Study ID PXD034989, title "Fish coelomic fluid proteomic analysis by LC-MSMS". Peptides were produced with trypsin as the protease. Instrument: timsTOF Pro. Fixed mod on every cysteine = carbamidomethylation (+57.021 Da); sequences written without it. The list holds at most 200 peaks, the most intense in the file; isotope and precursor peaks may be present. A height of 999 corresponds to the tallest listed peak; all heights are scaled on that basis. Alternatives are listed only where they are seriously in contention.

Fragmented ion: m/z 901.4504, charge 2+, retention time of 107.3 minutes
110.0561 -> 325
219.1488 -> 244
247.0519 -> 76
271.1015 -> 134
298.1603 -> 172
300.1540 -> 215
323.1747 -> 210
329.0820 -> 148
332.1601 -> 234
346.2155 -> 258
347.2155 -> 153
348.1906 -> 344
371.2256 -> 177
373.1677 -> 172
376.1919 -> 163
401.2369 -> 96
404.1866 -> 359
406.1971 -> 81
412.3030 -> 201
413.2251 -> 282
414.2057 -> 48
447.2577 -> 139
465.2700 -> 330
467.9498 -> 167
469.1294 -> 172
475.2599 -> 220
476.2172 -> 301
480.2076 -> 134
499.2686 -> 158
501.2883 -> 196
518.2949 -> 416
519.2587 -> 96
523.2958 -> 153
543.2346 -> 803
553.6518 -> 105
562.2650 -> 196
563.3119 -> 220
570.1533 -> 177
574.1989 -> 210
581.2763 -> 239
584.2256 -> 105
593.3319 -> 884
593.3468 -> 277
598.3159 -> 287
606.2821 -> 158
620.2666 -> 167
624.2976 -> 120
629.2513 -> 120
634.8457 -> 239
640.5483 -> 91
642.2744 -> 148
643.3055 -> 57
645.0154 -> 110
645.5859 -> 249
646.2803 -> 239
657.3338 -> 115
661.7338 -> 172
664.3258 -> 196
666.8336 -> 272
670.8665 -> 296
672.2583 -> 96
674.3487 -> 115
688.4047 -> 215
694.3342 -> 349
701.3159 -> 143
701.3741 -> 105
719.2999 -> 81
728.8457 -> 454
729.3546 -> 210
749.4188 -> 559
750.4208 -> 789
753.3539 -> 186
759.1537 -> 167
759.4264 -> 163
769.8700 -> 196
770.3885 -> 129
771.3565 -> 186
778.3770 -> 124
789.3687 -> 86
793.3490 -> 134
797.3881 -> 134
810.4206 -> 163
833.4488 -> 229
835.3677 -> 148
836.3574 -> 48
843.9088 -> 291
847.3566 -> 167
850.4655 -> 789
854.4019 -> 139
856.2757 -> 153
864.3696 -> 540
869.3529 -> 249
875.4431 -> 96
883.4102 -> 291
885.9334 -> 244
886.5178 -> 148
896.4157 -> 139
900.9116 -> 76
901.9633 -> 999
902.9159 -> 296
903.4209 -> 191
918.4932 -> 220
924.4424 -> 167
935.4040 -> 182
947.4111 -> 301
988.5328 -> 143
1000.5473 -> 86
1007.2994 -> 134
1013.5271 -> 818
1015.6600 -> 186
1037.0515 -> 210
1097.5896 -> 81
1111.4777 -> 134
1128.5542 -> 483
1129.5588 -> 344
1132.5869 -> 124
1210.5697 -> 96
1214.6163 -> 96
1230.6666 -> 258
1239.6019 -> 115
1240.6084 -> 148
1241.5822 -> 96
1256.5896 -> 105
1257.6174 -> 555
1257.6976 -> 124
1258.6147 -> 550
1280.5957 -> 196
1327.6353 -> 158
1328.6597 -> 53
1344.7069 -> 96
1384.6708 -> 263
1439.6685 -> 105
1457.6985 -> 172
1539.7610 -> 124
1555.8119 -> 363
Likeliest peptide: VFVEAQDYTGVAFEVK
Confidence: high, 99%
PTMs: none; Error: -4.0 ppm; Bond coverage: 10 of 15; Observed mass: 1800.886 Da
Ion assignments: 593.3319 [y(5)], 749.4188 [y(7) +GV], 850.4655 [y(8) +T], 1013.5271 [y(9) +Y], 1128.5542 [y(10) +D], 1256.5896 [y(11) +Q], 1327.6353 [y(12) +A], 664.3258 [y(12)++], 728.8457 [y(13)++ +E], 778.3770 [y(14)++ +V], 346.2155 [b(3) +VFV], 475.2599 [b(4) +E], 674.3487 [b(6) +AQ], 789.3687 [b(7) +D], 1280.5957 [b(12)], 833.4488 [y(8)-NH3], 1239.6019 [y(11)-NH3], 1439.6685 [y(13)-NH3], 769.8700 [y(14)-NH3++], 657.3338 [b(6)-NH3], 771.3565 [b(7)-H2O], 935.4040 [b(8)-NH3], 219.1488 [a(2)], 447.2577 [a(4)], 300.1540 [internal VEA], 1129.5588 [y(10) isotope], 1240.6084 [y(11)-NH3 isotope]